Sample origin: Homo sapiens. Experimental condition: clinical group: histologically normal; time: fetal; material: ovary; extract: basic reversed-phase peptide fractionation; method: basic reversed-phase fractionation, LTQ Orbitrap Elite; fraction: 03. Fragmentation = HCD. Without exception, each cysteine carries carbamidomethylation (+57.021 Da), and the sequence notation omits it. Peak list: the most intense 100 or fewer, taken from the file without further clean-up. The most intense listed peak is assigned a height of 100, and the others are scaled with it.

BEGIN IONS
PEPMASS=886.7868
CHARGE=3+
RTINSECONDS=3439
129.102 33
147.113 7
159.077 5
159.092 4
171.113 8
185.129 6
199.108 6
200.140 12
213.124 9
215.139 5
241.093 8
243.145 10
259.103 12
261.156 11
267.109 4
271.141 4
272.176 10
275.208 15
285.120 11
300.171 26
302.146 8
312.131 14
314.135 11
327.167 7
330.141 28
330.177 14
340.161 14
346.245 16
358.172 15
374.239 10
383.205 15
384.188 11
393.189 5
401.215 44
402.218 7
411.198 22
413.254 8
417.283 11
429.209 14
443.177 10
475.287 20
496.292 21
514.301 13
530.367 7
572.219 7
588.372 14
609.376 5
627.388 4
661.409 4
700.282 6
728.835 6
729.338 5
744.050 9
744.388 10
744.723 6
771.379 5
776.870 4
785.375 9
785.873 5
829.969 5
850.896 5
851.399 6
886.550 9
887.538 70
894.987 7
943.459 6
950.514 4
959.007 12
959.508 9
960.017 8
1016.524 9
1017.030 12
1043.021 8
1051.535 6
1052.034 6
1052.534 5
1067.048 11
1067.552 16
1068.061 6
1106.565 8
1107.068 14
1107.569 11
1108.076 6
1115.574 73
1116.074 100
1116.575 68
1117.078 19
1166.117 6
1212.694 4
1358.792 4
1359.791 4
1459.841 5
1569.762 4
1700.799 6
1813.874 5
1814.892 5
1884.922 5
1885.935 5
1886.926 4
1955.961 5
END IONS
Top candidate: ASGGGVPTDEEQATGLEREIMLAAKK, probability 0.99
PTMs: none
Theoretical neutral mass: 2657.3330 Da
Error: +2.1 ppm
Intensity explained: 57%
Backbone bonds with an ion: 15 of 25
Protein's organism: Homo sapiens
Observed mass: 2657.339 Da
Stretches of unproven order: A1-S2, Q12-A13, G15-I20
Fragment assignments: y1-18 (129.10); y1 (147.11); b2 (159.08); internal SGGG (259.10); internal GGGV (271.14); y2 (275.21); a5 (302.15); b5-18 (312.13); internal PTD (314.14); b5 (330.14); y3 (346.25); internal QATG (358.17); a6 (401.22); a6+i (402.22); b6-18 (411.20); y4 (417.28); b6 (429.21); internal PTDE (443.18); y5 (530.37); internal PTDEE (572.22); y6 (661.41); internal PTDEEQ (700.28); y15(2+) (829.97); y17(2+) (959.01); y17(2+)+i (959.51); y17(2+)+2i (960.02); y18(2+) (1016.52); y18(2+)+i (1017.03); y19(2+) (1067.05); y19(2+)+i (1067.55); y19(2+)+2i (1068.06); y20-18(2+) (1106.57); y20-17(2+) (1107.07); y20-17(2+)+i (1107.57); y20-17(2+)+2i (1108.08); y20(2+) (1115.57); y20(2+)+i (1116.07); y20(2+)+2i (1116.58); y20(2+)+3i (1117.08); y12 (1358.79); y12+i (1359.79); y13 (1459.84)